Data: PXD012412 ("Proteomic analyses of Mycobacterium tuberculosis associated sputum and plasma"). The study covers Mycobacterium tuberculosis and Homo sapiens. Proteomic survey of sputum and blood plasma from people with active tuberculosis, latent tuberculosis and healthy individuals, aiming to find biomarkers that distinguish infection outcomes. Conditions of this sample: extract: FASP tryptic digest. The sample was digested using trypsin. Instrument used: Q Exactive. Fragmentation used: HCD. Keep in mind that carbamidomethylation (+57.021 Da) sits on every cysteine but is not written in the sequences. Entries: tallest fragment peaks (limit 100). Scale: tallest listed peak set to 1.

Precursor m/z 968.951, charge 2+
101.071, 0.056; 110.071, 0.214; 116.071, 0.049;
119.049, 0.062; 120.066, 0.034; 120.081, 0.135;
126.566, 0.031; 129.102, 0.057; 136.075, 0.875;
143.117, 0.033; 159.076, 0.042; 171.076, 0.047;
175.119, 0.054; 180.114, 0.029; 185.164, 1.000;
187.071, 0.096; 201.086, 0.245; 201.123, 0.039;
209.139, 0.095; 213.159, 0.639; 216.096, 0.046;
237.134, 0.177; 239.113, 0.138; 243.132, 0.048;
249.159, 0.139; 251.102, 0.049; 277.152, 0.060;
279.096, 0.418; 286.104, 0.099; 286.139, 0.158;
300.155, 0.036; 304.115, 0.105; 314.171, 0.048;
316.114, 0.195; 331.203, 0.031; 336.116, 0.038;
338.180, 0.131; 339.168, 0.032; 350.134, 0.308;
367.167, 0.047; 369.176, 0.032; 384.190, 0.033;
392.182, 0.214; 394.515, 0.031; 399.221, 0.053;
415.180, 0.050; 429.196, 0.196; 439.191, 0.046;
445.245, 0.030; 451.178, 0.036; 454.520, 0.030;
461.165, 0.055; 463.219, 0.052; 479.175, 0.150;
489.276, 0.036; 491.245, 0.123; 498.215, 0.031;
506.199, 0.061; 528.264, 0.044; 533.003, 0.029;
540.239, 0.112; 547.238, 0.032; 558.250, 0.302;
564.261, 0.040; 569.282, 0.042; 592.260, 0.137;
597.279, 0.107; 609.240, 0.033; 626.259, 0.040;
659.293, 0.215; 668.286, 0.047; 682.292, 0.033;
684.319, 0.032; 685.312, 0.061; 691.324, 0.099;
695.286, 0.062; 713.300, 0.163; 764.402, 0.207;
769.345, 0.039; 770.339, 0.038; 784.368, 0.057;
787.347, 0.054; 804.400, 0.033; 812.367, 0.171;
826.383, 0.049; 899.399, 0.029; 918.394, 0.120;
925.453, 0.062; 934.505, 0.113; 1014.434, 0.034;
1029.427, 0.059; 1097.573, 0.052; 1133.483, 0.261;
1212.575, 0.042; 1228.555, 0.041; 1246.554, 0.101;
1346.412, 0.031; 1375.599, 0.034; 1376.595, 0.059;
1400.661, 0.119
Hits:
1) VLYDAELSQMQTHVSDT, 99%
Formula: C82H129N21O31S | Calculated monoisotopic mass: 1935.8884 Da | Explained intensity: 67% | Bonds covered: 10 of 16 | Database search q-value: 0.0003 | Protein match: Keratin, type II cytoskeletal 4 (KRT4, P19013) | Taxon: Homo sapiens | Precursor neutral mass: 1935.887 Da | Peptide ends: one end was not made by the enzyme
Fragment assignments:
185.164: a2
136.075: immonium Y
213.159: b2
279.096: int(YD)
350.134: int(YDA)
558.250: y5
1133.483: y10
201.086: int(AE)
659.293: y6
110.071: immonium H
429.196: int(DAEL)
316.114: int(DAE)
237.134: int(HV)
479.175: int(YDAE)
249.159: int(LY-CO)
239.113: int(TH)
338.180: int(THV)
491.245: b4
918.394: y8
540.239: y5-H2O
304.115: y3-H2O
1246.554: y11
691.324: b6
187.071: int(DA)
209.139: int(HV-CO)
277.152: int(LY)
1029.427: y9-NH3
101.071: immonium Q
787.347: y7
251.102: int(YD-CO)
314.171: int(AEL)
243.132: int(EL)
367.167: int(QTH)
439.191: int(HVSD)
216.096: int(SQ)
159.076: int(DA-CO)
1228.555: y11-H2O
769.345: y7-H2O
201.123: int(LS)
770.339: y7-NH3
451.178: y8-NH3++
120.066: y1
1375.599: y12
804.400: b7